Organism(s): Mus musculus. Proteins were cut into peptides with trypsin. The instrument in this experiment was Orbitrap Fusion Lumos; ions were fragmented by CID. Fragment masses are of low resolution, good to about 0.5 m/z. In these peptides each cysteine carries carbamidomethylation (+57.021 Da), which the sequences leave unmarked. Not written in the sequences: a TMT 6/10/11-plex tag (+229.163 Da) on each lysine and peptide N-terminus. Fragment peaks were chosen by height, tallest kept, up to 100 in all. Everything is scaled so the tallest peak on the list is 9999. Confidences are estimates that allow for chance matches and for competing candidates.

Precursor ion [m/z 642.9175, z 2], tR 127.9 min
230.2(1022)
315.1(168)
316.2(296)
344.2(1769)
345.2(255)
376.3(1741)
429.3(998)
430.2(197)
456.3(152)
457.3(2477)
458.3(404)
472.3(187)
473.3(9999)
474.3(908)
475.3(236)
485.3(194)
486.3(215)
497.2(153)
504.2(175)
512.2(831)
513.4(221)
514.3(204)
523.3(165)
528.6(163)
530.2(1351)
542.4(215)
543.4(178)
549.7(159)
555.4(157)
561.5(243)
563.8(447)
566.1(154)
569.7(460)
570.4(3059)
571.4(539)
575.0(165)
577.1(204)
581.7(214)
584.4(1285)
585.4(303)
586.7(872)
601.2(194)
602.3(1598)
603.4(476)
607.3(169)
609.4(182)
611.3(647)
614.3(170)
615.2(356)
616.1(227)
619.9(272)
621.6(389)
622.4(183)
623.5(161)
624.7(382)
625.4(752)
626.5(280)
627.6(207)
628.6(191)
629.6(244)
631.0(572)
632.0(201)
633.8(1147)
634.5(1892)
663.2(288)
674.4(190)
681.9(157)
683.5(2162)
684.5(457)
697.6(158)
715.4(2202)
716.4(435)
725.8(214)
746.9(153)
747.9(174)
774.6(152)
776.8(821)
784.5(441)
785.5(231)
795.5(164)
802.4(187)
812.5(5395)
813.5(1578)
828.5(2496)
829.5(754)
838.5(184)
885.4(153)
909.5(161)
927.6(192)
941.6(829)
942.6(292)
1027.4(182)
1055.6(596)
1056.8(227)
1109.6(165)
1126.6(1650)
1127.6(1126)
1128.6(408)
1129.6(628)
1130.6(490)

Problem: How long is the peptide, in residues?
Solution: 7 residues long.

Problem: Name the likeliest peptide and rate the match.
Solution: {"NILLEPK": "99%"}

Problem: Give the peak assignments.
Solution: y(1) (376.3), y(2) (473.3), y(3) (602.3), y(4) (715.4), y(5) (828.5), y(6) (941.6), b(1) (344.2), b(2) (457.3), b(3) (570.4), b(4) (683.5), b(5) (812.5), y(3)-H2O (584.4), a(1) (316.2), a(2) (429.3), a(3) (542.4), a(5) (784.5), precursor-H2O++ (633.8), b(2) isotope (458.3), y(2) isotope (474.3), b(3) isotope (571.4), y(3)-H2O isotope (585.4), y(3) isotope (603.4), b(4) isotope (684.5), y(4) isotope (716.4), b(5) isotope (813.5), y(5) isotope (829.5), y(6) isotope (942.6)

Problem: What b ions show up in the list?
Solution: b1, b2, b3, b4 and b5.